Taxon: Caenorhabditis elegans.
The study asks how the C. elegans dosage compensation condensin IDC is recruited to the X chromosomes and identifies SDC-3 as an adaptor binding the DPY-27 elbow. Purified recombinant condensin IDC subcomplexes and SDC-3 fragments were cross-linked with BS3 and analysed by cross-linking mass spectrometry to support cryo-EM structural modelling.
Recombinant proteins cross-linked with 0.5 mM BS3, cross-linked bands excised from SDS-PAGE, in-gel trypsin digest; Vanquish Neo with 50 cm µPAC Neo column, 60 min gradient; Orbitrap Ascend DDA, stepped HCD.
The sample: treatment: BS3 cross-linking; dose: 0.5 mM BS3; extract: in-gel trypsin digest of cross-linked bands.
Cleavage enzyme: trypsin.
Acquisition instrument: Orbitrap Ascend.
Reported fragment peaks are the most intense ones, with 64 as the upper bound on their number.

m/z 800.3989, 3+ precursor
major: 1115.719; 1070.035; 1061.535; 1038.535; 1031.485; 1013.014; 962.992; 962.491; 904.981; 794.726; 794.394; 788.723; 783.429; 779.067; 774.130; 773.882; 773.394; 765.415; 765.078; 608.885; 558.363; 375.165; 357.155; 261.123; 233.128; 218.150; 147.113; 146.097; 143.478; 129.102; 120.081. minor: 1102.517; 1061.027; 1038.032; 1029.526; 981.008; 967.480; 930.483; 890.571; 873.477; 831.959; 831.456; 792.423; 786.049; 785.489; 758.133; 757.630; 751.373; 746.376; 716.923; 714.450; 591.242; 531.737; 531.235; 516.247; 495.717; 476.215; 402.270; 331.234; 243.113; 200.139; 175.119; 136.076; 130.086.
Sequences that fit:
- (+26)-FSNTDM(ox)NDSETPKYLLVALAK [0.85]
- anything else [0.15]
Precursor mass error: +0.9 ppm | Matched intensity: 69% | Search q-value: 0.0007 | Observed mass: 2398.175 Da | Residues the ladder does not order: F1-S2, N7-D8, S9-E10, P12-K13, Y14-V17
Peak annotations:
* 147.113 = y1
* 218.150 = y2
* 331.234 = y3
* 402.270 = y4
* 890.571 = y8
* 1115.719 = y10
* 558.363 = y10(2+)
* 608.885 = y11(2+)
* 716.923 = y13(2+)
* 831.456 = y15(2+)
* 904.981 = y16(2+)
* 962.491 = y17(2+)
* 1013.014 = y18(2+)
* 1070.035 = y19(2+)
* 261.123 = b2
* 375.165 = b3
* 476.215 = b4
* 591.242 = b5
* 129.102 = y1-18
* 130.086 = y1-17
* 200.139 = y2-18
* 1038.032 = y19-64(2+)
* 1061.027 = y19-18(2+)
* 243.113 = b2-18
* 357.155 = b3-18
* 146.097 = a1
* 233.128 = a2
* 779.067 = precursor-64(3+)
* 794.394 = precursor-18(3+)
* 794.726 = precursor-17(3+)
* 714.450 = PKYLLV internal
* 120.081 = imm(F)
* 136.076 = imm(Y)
* 831.959 = y15(2+)+i
* 962.992 = y17(2+)+i
* 1038.535 = y19-64(2+)+i
* 1061.535 = y19-18(2+)+i